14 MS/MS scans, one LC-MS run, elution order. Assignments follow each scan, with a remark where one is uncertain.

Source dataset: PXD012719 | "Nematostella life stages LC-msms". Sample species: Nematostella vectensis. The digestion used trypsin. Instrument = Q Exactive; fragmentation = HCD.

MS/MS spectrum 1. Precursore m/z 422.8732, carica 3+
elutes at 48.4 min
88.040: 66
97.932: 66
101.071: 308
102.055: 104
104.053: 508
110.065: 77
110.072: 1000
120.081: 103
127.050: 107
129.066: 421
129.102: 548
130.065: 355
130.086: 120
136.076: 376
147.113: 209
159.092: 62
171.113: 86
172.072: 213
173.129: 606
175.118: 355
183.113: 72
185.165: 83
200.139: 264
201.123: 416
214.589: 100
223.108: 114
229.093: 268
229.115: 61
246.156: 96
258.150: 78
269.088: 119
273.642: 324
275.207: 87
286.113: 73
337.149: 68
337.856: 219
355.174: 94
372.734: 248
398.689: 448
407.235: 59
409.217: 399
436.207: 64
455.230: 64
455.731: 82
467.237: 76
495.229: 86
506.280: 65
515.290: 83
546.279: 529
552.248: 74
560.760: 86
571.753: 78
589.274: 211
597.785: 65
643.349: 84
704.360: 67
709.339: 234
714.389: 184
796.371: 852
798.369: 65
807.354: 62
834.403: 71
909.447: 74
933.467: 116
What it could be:
1) AGNNISYHYAR isolated at M+1	confident
Backbone bonds with an ion: 9 of 10
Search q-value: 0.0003
Taxon: Nematostella vectensis
Assignments:
m/z 101.071: a2+
m/z 110.072: imm H
m/z 129.066: b2+
m/z 136.076: imm Y
m/z 172.072: internal GN
m/z 173.129: internal IS-CO
m/z 175.118: y1+
m/z 183.113: internal IS-H2O
m/z 201.123: internal IS
m/z 229.093: internal NN
m/z 246.156: y2+
m/z 273.642: y4++
m/z 286.113: internal GNN
m/z 355.174: y5++
m/z 398.689: y6++
m/z 409.217: y3+
m/z 455.230: y7++
m/z 455.731: y7++ 13C
m/z 546.279: y4+
m/z 560.760: y9-NH3++
m/z 589.274: y10-NH3++
m/z 597.785: y10++
m/z 709.339: y5+
m/z 796.371: y6+
m/z 909.447: y7+

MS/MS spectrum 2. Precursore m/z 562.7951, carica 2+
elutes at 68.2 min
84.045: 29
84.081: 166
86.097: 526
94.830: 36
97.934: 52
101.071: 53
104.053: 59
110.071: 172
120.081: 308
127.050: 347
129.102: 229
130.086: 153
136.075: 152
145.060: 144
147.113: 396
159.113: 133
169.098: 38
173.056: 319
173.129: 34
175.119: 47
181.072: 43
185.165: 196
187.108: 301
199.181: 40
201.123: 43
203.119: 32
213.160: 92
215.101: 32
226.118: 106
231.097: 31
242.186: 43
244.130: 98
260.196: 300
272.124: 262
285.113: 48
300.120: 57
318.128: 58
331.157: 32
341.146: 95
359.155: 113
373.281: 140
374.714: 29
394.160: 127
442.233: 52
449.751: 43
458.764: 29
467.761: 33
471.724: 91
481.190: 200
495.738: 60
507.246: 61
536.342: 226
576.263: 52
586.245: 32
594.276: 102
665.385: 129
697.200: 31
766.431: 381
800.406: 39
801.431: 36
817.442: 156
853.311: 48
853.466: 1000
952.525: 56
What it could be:
1) GDVSTEYIIK	likely
Assignments:
m/z 84.045: imm E-H2O
m/z 84.081: imm K-NH3
m/z 86.097: imm L/I
m/z 129.102: y1-H2O+
m/z 130.086: y1-NH3+
m/z 136.075: imm Y
m/z 145.060: a2+
m/z 147.113: y1+
m/z 159.113: internal VS-CO
m/z 169.098: internal VS-H2O
m/z 173.056: b2+
m/z 187.108: internal VS
m/z 215.101: internal DV
m/z 231.097: internal TE
m/z 242.186: y2-H2O+
m/z 244.130: a3+
m/z 260.196: y2+
m/z 272.124: b3+
m/z 300.120: internal STE-H2O
m/z 318.128: internal STE
m/z 341.146: b4-H2O+
m/z 359.155: b4+
m/z 373.281: y3+
m/z 374.714: y6-H2O++
m/z 394.160: internal TEY
m/z 467.761: y8-H2O++
m/z 481.190: internal STEY
m/z 507.246: internal TEYI
m/z 536.342: y4+
m/z 665.385: y5+
m/z 766.431: y6+
m/z 853.466: y7+
m/z 952.525: y8+

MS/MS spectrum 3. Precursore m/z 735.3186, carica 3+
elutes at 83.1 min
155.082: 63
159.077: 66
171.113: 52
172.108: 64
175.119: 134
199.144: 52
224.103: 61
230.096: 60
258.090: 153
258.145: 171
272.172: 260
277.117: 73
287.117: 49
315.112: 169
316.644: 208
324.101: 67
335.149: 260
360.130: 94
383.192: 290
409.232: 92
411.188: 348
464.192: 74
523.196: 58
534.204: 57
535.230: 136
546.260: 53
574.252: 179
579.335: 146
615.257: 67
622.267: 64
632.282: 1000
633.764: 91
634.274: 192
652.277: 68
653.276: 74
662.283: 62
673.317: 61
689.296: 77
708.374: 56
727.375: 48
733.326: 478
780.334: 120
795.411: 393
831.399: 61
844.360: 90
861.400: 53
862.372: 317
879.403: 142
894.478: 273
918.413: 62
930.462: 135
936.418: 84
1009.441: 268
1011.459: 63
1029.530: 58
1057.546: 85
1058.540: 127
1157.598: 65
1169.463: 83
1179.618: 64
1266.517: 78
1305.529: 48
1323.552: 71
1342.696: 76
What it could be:
1) TGVYC[+57.0215]AQVGPC[+57.0215]FETPAEC[+57.0215]R isolated at M+2	confident
Backbone bonds with an ion: 15 of 18
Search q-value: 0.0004
Taxon: Nematostella vectensis
Assignments:
m/z 155.082: internal GP
m/z 159.077: b2+
m/z 175.119: y1+
m/z 230.096: internal PC[+57.0215]-CO
m/z 258.090: internal PC[+57.0215]
m/z 258.145: b3+
m/z 277.117: internal FE
m/z 315.112: internal GPC[+57.0215]
m/z 316.644: y5++
m/z 324.101: internal YC[+57.0215]
m/z 335.149: y2+
m/z 360.130: internal C[+57.0215]AQ
m/z 464.192: y3+
m/z 523.196: internal YC[+57.0215]AQ
m/z 534.204: internal PC[+57.0215]FE
m/z 535.230: y4+
m/z 615.257: y5-NH3+
m/z 632.282: y5+
m/z 633.764: y10++
m/z 652.277: b6+
m/z 653.276: y11-H2O++
m/z 662.283: y11++
m/z 733.326: y6+
m/z 780.334: b7+
m/z 844.360: y7-H2O+
m/z 861.400: b8-H2O+
m/z 862.372: y7+
m/z 879.403: b8+
m/z 918.413: b9-H2O+
m/z 936.418: b9+
m/z 1009.441: y8+
m/z 1169.463: y9+
m/z 1266.517: y10+
m/z 1305.529: y11-H2O+
m/z 1323.552: y11+

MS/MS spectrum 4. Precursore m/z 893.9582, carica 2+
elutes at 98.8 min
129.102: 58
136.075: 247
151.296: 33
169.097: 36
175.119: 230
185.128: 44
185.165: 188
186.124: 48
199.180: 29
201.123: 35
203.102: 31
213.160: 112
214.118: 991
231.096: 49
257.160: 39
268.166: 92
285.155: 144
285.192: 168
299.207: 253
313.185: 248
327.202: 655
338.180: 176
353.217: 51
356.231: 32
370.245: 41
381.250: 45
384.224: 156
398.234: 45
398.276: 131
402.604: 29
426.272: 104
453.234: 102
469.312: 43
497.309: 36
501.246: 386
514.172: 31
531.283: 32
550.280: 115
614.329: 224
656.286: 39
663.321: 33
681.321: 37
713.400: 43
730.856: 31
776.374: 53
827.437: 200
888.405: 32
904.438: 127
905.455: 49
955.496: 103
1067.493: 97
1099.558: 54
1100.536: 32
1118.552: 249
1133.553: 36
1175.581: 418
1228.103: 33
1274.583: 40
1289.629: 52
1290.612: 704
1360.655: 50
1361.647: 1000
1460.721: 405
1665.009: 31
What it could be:
1) GGVIVAN[+0.9840]GYQNVIYYR	confident
Backbone bonds with an ion: 13 of 15
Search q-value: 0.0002
Taxon: Nematostella vectensis
Assignments:
m/z 136.075: imm Y
m/z 175.119: y1+
m/z 185.165: internal VI-CO
m/z 186.124: a3+
m/z 213.160: internal VI
m/z 214.118: b3+
m/z 299.207: a4+
m/z 327.202: b4+
m/z 338.180: y2+
m/z 398.276: a5+
m/z 426.272: b5+
m/z 469.312: a6+
m/z 497.309: b6+
m/z 501.246: y3+
m/z 614.329: y4+
m/z 681.321: y11++
m/z 713.400: y5+
m/z 730.856: y12++
m/z 827.437: y6+
m/z 955.496: y7+
m/z 1118.552: y8+
m/z 1175.581: y9+
m/z 1290.612: y10+
m/z 1361.647: y11+
m/z 1460.721: y12+

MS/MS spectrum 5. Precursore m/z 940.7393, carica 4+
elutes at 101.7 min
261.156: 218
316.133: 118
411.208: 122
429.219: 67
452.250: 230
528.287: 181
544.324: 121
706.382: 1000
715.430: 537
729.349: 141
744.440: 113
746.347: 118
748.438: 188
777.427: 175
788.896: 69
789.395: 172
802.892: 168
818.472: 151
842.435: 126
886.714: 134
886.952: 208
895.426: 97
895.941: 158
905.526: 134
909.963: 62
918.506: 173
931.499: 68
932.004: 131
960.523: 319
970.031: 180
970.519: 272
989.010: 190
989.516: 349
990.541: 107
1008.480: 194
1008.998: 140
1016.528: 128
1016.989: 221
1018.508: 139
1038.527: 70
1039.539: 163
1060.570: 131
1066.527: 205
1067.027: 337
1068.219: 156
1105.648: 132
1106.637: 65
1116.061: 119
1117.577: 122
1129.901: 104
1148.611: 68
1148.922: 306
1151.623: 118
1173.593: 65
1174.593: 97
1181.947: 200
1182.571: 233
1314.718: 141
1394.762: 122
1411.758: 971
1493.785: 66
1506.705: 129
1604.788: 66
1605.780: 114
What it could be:
1) TIVGSVSEFC[+57.0215]LHHTHIPMSIVPPEKPDGLGFINK isolated at M+3	possible
Assignments:
m/z 261.156: y2+
m/z 316.133: internal PMS
m/z 429.219: internal IPMS
m/z 452.250: internal PPEK
m/z 528.287: internal PMSIV
m/z 706.382: y13++
m/z 748.438: y7+
m/z 909.963: b16++
m/z 960.523: y9+
m/z 970.031: y18++
m/z 1038.527: y27+++
m/z 1173.593: b21++
m/z 1314.718: y12+
m/z 1411.758: y13+
m/z 1493.785: y14-NH3+

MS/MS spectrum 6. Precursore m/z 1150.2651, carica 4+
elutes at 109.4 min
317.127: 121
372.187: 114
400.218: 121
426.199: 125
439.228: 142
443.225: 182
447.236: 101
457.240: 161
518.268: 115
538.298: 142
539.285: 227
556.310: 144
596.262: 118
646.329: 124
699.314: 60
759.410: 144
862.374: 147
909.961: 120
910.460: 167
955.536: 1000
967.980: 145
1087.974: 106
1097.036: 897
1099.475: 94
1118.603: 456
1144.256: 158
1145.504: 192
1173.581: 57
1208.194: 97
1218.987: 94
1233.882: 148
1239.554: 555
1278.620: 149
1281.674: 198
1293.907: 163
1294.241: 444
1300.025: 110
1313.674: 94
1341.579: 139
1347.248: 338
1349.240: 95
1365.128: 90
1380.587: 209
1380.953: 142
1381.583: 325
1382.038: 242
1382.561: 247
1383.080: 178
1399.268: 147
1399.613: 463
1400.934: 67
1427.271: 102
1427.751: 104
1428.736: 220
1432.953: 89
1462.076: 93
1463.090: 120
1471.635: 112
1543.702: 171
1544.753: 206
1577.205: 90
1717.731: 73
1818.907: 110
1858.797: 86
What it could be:
1) AINTGVC[+57.0215]YPTSFMGC[+57.0215]HAGDKESYDDFKDFYYPVIQAYHK isolated at M+3	probable
Backbone bonds with an ion: 17 of 38
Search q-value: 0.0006
Assignments:
m/z 317.127: internal GVC[+57.0215]
m/z 372.187: internal NTGV
m/z 400.218: b4+
m/z 439.228: b5-H2O+
m/z 447.236: y3+
m/z 457.240: b5+
m/z 518.268: y4+
m/z 538.298: b6-H2O+
m/z 539.285: b6-NH3+
m/z 556.310: b6+
m/z 646.329: y5+
m/z 699.314: b7-NH3+
m/z 759.410: y6+
m/z 862.374: b8-NH3+
m/z 909.961: y14++
m/z 910.460: y14++ 13C
m/z 955.536: y8+
m/z 1118.603: y9+
m/z 1239.554: y31+++
m/z 1278.620: y20++
m/z 1281.674: y10+
m/z 1293.907: y32+++
m/z 1294.241: y32+++ 13C
m/z 1347.248: y33+++
m/z 1399.268: y35+++
m/z 1399.613: y35+++ 13C
m/z 1428.736: y11+
m/z 1432.953: y36+++
m/z 1577.205: y26++
m/z 1818.907: y14+
m/z 1858.797: y31++

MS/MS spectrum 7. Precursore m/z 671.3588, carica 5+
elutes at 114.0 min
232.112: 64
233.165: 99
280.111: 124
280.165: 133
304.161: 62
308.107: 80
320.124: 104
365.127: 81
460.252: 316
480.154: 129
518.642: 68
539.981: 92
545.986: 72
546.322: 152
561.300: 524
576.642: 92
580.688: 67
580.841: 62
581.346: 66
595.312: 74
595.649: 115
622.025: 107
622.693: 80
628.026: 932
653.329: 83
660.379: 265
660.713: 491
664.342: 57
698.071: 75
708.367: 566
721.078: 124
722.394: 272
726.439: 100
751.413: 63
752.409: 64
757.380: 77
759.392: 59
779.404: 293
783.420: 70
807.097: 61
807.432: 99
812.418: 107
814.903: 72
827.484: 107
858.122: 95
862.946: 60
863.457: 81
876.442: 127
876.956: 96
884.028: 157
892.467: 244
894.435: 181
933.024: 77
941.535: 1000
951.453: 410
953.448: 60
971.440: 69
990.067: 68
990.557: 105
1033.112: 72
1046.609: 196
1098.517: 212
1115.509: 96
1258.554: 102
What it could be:
1) RHISLDIPRLHLTTIDPIC[+57.0215]FGDAFTGVER isolated at M+3	confident
Backbone bonds with an ion: 15 of 28
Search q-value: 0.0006
Taxon: Nematostella vectensis
Assignments:
m/z 280.111: internal C[+57.0215]F-CO
m/z 304.161: y2+
m/z 308.107: internal C[+57.0215]F
m/z 320.124: internal FGD
m/z 365.127: internal C[+57.0215]FG
m/z 460.252: y4+
m/z 480.154: internal C[+57.0215]FGD
m/z 561.300: y5+
m/z 628.026: b16+++
m/z 660.379: b17+++
m/z 660.713: b17+++ 13C
m/z 698.071: b18+++
m/z 708.367: y6+
m/z 722.394: b6+
m/z 726.439: b12++
m/z 751.413: b19+++
m/z 779.404: y7+
m/z 827.484: b14++
m/z 884.028: b15++
m/z 894.435: y8+
m/z 933.024: b16-NH3++
m/z 941.535: b16++
m/z 951.453: y9+
m/z 990.067: b17++
m/z 1046.609: b18++
m/z 1098.517: y10+
m/z 1258.554: y11+

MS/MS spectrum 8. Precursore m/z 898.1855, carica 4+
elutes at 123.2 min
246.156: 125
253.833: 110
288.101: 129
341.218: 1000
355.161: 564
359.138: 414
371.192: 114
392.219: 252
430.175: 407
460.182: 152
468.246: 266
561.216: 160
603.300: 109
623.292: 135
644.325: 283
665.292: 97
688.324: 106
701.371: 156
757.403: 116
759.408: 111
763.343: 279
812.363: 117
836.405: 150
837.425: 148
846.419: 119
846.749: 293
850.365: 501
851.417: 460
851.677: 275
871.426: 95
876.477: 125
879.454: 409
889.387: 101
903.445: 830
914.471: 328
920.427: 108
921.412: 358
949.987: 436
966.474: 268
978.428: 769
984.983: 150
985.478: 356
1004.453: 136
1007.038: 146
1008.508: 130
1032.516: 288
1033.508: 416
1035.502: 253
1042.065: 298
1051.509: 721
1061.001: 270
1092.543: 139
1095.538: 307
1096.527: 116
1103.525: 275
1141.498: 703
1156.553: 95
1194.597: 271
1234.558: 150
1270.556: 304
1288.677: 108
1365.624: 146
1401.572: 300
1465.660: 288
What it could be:
1) VGVDPGYYSIPQ[+0.9840]EITYPTADNLVSHGYFYPPK isolated at M+1	possible
2) VGVDPGYYSIPQEITYPTADNLVSHGYFYPPK isolated at M+2	unlikely
The extra dalton could be deamidation or an isotope peak.
Taxon: Nematostella vectensis
Assignments (first sequence):
m/z 341.218: y3+
m/z 371.192: b4+
m/z 468.246: b5+
m/z 688.324: b7+
m/z 846.419: y15-NH3++
m/z 846.749: y22+++
m/z 871.426: y7+
m/z 903.445: y16++
m/z 920.427: b9-H2O+
m/z 984.983: y17++
m/z 985.478: y17++ 13C
m/z 1008.508: y8+
m/z 1033.508: b10-H2O+
m/z 1035.502: y18++
m/z 1051.509: b10+
m/z 1095.538: y9+
m/z 1156.553: y20++
m/z 1194.597: y10+

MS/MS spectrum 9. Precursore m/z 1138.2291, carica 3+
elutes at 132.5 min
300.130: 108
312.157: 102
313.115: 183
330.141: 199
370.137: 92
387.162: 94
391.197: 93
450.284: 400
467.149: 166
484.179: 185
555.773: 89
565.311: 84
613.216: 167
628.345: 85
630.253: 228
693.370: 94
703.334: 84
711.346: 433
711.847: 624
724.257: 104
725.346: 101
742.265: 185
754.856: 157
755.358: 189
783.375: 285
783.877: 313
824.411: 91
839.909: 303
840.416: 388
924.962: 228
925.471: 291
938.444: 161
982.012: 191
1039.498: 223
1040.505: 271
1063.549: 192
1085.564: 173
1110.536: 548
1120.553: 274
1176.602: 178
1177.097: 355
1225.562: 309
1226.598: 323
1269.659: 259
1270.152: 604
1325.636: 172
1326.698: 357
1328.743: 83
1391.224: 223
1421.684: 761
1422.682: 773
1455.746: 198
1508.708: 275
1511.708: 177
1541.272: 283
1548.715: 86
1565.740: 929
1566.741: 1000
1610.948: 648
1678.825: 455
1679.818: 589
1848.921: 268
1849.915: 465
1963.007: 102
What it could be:
1) SNQGNEELSVIN[+0.9840]YLGIIGSPVDATNMQDFKR isolated at M+2	probable
Backbone bonds with an ion: 21 of 30
Assignments:
m/z 300.130: internal NQG
m/z 312.157: internal PVD
m/z 313.115: b3-NH3+
m/z 330.141: b3+
m/z 370.137: b4-NH3+
m/z 387.162: b4+
m/z 391.197: internal DFK
m/z 450.284: y3+
m/z 484.179: b5-NH3+
m/z 555.773: y9++
m/z 565.311: y4+
m/z 613.216: b6-NH3+
m/z 630.253: b6+
m/z 693.370: y5+
m/z 711.346: y12++
m/z 711.847: y12++ 13C
m/z 742.265: b7-NH3+
m/z 754.856: y13++
m/z 755.358: y13++ 13C
m/z 783.375: y14++
m/z 783.877: y14++ 13C
m/z 824.411: y6+
m/z 839.909: y15++
m/z 840.416: y15++ 13C
m/z 924.962: y17++
m/z 925.471: y17++ 13C
m/z 938.444: y7+
m/z 1039.498: y8+
m/z 1040.505: y8+ 13C
m/z 1110.536: y9+
m/z 1120.553: y20++
m/z 1177.097: y21++
m/z 1225.562: y10+
m/z 1270.152: y23++
m/z 1326.698: y24++
m/z 1391.224: y25++
m/z 1421.684: y12+
m/z 1422.682: y12+ 13C
m/z 1455.746: y26++
m/z 1508.708: y13+
m/z 1541.272: y28++
m/z 1548.715: y14-NH3+
m/z 1565.740: y14+
m/z 1566.741: y14+ 13C
m/z 1678.825: y15+
m/z 1679.818: y15+ 13C
m/z 1848.921: y17+
m/z 1849.915: y17+ 13C

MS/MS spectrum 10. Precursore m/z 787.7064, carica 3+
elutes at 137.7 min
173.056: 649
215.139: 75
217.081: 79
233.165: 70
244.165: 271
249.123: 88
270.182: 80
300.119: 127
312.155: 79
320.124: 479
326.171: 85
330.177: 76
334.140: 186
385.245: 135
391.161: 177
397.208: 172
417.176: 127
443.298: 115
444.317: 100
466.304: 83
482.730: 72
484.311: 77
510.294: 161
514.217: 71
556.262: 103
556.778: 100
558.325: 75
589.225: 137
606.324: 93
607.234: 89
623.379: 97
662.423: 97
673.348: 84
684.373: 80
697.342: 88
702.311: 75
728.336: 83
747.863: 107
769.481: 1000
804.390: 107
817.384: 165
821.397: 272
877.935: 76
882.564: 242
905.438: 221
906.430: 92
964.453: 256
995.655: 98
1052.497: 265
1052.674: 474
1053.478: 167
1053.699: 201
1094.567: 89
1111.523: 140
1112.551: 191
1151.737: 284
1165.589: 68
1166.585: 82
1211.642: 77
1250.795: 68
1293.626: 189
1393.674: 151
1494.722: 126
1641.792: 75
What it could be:
1) [+43.0058]-EFADTIFTGGNIFTMDDAKPK	probable
Backbone bonds with an ion: 15 of 20
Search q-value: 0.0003
Assignments:
m/z 173.056: b1+
m/z 244.165: y2+
m/z 320.124: b2+
m/z 334.140: internal FAD
m/z 391.161: b3+
m/z 443.298: y4+
m/z 558.325: y5+
m/z 589.225: b5-H2O+
m/z 607.234: b5+
m/z 673.348: y6+
m/z 697.342: y13++
m/z 702.311: b6-H2O+
m/z 747.863: y14++
m/z 804.390: y7+
m/z 821.397: y15++
m/z 877.935: y16++
m/z 905.438: y8+
m/z 1052.497: y9+
m/z 1165.589: y10+
m/z 1166.585: y10+ 13C
m/z 1393.674: y13+
m/z 1494.722: y14+
m/z 1641.792: y15+

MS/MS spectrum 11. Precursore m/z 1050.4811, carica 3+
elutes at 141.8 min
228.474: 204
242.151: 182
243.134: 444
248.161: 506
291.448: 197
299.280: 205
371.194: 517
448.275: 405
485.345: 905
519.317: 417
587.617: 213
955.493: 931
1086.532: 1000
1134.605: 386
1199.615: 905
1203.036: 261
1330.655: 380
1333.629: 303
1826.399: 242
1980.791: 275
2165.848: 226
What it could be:
1) TDIFKGDFYDQC[+57.0215]NDVMLMC[+57.0215]YLATVTK isolated at M+1	probable
Backbone bonds with an ion: 7 of 25
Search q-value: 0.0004
Taxon: Nematostella vectensis
Assignments:
m/z 248.161: y2+
m/z 448.275: y4+
m/z 519.317: y5+
m/z 955.493: y8+
m/z 1086.532: y9+
m/z 1199.615: y10+
m/z 1330.655: y11+

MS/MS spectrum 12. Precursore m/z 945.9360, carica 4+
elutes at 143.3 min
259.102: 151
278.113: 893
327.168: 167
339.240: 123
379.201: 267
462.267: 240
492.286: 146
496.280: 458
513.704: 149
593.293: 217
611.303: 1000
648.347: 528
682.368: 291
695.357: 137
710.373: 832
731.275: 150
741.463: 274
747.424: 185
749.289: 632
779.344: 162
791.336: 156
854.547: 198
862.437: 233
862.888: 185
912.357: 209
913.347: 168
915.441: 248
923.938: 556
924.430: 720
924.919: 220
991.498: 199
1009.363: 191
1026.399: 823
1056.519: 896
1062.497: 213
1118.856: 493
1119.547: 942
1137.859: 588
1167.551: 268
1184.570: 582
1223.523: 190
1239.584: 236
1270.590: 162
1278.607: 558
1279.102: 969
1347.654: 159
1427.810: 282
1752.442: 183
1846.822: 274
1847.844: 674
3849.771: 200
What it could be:
1) C[+57.0215]WSSEVYNPVPGVLEDVPSSNNYQGGFMTALMTK isolated at M+3	unlikely
2) C[+57.0215]WSSEVYNPVPGVLEDVPSSN[+0.9840]NYQGGFMTALMTK isolated at M+2	unlikely
3) C[+57.0215]WSSEVYNPVPGVLEDVPSSNN[+0.9840]YQGGFMTALMTK isolated at M+2	unlikely
The extra dalton could be deamidation or an isotope peak.
Taxon: Nematostella vectensis
Assignments (first sequence):
m/z 379.201: y3+
m/z 492.286: y4+
m/z 496.280: internal PGVLE
m/z 611.303: internal PGVLED
m/z 731.275: b6-H2O+
m/z 749.289: b6+
m/z 912.357: b7+
m/z 923.938: y17++
m/z 1009.363: b8-NH3+
m/z 1026.399: b8+
m/z 1056.519: y10+
m/z 1167.551: y11-NH3+
m/z 1184.570: y11+
m/z 1278.607: y24++
m/z 1279.102: y24++ 13C
m/z 1347.654: y12+
m/z 1846.822: y17+

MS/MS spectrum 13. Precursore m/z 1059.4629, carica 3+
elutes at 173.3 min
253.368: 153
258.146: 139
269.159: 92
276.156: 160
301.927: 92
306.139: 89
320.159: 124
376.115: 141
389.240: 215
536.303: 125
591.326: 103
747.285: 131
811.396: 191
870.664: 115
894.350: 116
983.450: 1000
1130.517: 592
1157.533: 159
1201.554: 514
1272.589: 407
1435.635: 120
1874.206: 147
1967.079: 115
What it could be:
1) MEDLEEFFNLASN[+0.9840]EAYAAFGDGSMFIEK	possible
2) MEDLEEFFN[+0.9840]LASNEAYAAFGDGSMFIEK	possible
3) MEDLEEFFNLASNEAYAAFGDGSMFIEK isolated at M+1	unlikely
The extra dalton could be deamidation or an isotope peak.
Assignments (first sequence):
m/z 258.146: y2-H2O+
m/z 276.156: y2+
m/z 376.115: b3+
m/z 389.240: y3+
m/z 536.303: y4+
m/z 747.285: b6+
m/z 811.396: y7+
m/z 894.350: b7+
m/z 983.450: y9+
m/z 1130.517: y10+
m/z 1201.554: y11+
m/z 1272.589: y12+
m/z 1435.635: y13+

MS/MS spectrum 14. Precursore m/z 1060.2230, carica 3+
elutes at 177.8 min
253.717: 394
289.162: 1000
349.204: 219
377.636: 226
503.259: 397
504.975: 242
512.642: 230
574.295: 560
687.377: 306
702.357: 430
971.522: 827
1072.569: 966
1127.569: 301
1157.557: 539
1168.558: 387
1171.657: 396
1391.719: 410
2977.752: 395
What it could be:
1) QGELADITEAVLYLAQAGYVTGQVLAVDGGR isolated at M+1	probable
Backbone bonds with an ion: 9 of 30
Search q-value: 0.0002
Taxon: Nematostella vectensis
Assignments:
m/z 289.162: y3+
m/z 503.259: y5+
m/z 574.295: y6+
m/z 687.377: y7+
m/z 971.522: y10+
m/z 1072.569: y11+
m/z 1127.569: b11+
m/z 1171.657: y12+
m/z 1391.719: y14+